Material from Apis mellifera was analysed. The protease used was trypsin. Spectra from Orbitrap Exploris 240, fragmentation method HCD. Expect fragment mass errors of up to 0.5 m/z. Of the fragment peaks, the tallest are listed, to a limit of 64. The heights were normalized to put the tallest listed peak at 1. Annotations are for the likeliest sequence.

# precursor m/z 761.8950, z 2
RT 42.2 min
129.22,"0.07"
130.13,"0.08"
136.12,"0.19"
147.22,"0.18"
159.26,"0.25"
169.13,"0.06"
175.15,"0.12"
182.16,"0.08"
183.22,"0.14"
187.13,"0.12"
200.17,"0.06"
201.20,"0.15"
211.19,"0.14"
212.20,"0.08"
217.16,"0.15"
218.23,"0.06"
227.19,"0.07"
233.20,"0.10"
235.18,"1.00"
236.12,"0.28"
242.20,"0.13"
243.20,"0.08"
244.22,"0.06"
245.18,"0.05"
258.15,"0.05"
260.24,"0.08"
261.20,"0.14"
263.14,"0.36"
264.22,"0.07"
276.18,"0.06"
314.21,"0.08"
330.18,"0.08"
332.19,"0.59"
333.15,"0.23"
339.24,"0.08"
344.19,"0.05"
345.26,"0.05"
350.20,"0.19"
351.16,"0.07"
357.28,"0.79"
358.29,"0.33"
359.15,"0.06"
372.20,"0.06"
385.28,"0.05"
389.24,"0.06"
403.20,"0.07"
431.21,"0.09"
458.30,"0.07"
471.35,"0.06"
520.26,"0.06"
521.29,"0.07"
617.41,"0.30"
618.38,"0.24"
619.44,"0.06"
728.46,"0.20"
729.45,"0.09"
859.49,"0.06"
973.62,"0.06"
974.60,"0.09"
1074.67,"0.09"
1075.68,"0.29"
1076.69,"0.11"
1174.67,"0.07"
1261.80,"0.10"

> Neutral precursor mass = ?
Multiplying (m/z − 1.00728) by 2 gives a neutral mass of 1521.775 Da.

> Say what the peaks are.
235.18 a2 | 357.28 y3 | 332.19 b3-H2O | 263.14 b2 | 617.41 y5 | 728.46 y6-NH3 | 350.20 b3 | 136.12 Y immonium | 147.22 y1 | 242.20 y2-H2O | 431.21 b4-H2O | 729.45 y6-NH3 isotope | 1074.67 y9 | 130.13 y1-NH3 | 260.24 y2 | 339.24 y3-H2O | 129.22 y1-H2O | 520.26 y4 | 973.62 y8

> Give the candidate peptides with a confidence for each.
DFSVTDIQPYPLK (prob. 0.99)

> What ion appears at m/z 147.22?
Identity of m/z 147.22: y1 - the last residue (K), charge 1+.